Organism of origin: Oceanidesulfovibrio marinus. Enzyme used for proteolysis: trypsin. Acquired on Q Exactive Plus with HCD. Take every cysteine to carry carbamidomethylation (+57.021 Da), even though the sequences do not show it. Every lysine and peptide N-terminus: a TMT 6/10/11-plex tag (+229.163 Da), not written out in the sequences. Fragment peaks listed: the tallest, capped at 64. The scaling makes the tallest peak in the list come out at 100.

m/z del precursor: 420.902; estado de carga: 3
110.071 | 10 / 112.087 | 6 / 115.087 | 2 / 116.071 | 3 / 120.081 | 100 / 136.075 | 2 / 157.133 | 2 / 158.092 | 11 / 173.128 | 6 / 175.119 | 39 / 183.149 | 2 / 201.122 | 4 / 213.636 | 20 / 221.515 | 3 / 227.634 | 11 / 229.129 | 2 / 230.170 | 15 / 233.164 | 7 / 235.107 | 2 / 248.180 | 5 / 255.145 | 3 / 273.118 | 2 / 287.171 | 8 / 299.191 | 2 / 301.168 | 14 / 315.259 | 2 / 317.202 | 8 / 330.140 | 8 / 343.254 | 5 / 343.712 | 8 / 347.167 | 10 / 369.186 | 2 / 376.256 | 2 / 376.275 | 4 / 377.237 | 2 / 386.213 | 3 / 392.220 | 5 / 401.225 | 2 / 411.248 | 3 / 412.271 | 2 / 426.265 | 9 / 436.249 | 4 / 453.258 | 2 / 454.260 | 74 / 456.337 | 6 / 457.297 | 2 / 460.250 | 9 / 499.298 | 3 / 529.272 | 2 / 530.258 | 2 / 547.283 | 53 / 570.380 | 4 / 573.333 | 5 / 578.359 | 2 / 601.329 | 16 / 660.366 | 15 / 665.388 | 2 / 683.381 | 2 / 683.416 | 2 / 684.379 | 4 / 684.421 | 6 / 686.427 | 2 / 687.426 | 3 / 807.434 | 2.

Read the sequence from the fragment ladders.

Taking the precursor at m/z 420.902 with its charge of 3+, we get a neutral mass of 1259.684 Da.

Start at 19.018 (water plus a proton) and follow the y series from the C-terminus:
y1 175.119: +156.101 = R
y3 347.167: +172.048 = a gap that fits D + G (order open)
y4 460.250: +113.083 = L/I
y5 547.283: +87.033 = S
y6 660.366: +113.083 = L/I
y7 807.434: +147.068 = F
What remains between the final y ion and the whole peptide (MH+)? 453.26 = a gap that fits H + S, after taking off the terminal +229.16 (order open)

Start at 1.007 (a proton) and follow the b series from the N-terminus:
b1 317.202: +316.195 = S with the terminal +229.16
b2 454.260: +137.058 = H
b3 601.329: +147.069 = F

From these steps alone: SHFLSL(172.048 Da)R. Mass does not tell L from I, so L stands for either.

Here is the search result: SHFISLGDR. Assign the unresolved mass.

GD weighs 172.048, for the gap of 172.048.
Peptide mass: 1259.683 Da (calculated).

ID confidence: 0.99
Fragment assignments: 120.08 -> immonium F | 454.26 -> b2 | 547.28 -> y5 | 175.12 -> y1 | 601.33 -> b3 | 230.17 -> cleaved tag | 660.37 -> y6 | 301.17 -> b3 2+ | 227.63 -> b2 2+ | 158.09 -> y1-NH3 | 110.07 -> immonium H | 347.17 -> y3 | 460.25 -> y4 | 426.27 -> a2 | 330.14 -> y3-NH3 | 317.20 -> b1 | 173.13 -> int(IS-CO) | 112.09 -> immonium R-NH3 | 392.22 -> b5-H2O 2+ | 573.33 -> a3 | 436.25 -> b2-H2O | 201.12 -> int(IS) | 401.23 -> b5 2+ | 807.43 -> y7 | 529.27 -> y5-H2O | 530.26 -> y5-NH3 | 273.12 -> y2-NH3